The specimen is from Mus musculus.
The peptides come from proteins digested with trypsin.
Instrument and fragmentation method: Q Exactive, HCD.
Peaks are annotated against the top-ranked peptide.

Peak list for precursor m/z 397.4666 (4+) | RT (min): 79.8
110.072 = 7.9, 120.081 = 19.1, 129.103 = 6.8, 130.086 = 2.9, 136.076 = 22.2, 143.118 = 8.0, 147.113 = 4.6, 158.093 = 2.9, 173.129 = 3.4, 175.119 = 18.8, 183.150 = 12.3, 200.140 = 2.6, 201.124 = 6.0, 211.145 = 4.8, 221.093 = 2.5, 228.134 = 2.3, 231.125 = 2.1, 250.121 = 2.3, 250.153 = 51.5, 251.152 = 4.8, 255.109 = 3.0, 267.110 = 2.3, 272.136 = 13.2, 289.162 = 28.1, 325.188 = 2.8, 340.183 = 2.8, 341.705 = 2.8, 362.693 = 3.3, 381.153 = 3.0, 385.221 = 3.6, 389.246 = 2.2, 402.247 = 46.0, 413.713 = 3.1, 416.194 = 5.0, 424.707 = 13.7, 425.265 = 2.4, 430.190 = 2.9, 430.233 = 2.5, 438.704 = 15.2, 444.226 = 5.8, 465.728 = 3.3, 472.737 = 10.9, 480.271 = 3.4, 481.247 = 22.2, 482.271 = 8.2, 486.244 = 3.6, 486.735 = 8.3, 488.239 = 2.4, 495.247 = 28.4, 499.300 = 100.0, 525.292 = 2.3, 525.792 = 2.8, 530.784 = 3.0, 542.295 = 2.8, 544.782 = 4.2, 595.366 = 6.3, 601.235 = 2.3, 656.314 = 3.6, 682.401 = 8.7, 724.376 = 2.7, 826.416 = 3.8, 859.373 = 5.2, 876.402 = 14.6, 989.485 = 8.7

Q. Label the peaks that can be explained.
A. 499.300 y(4), 250.153 y(4)²⁺, 402.247 y(3), 495.247 b(8)²⁺, 289.162 y(2), 136.076 imm Y, 120.081 imm F, 175.119 y(1), 438.704 b(7)²⁺, 876.402 b(7), 272.136 y(2)-NH3, 183.150 int. PL-CO, 989.485 b(8), 486.735 b(8)-NH3²⁺, 482.271 y(4)-NH3, 110.072 imm H, 859.373 b(7)-NH3, 211.145 int. PL, 544.782 b(9)²⁺, 656.314 b(5), 486.244 b(8)-H2O²⁺, 385.221 y(3)-NH3, 381.153 int. HEN, 430.190 b(7)-NH3²⁺, 158.093 y(1)-NH3, 325.188 int. PLN, 200.140 int. LN-CO, 221.093 int. YG, 228.134 int. LN, 267.110 int. HE

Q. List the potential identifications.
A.
  FKHENYGLVPLNR - 98%

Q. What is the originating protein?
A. Flavin-containing monooxygenase 3 (Fmo3, P97501), residues 264 to 276.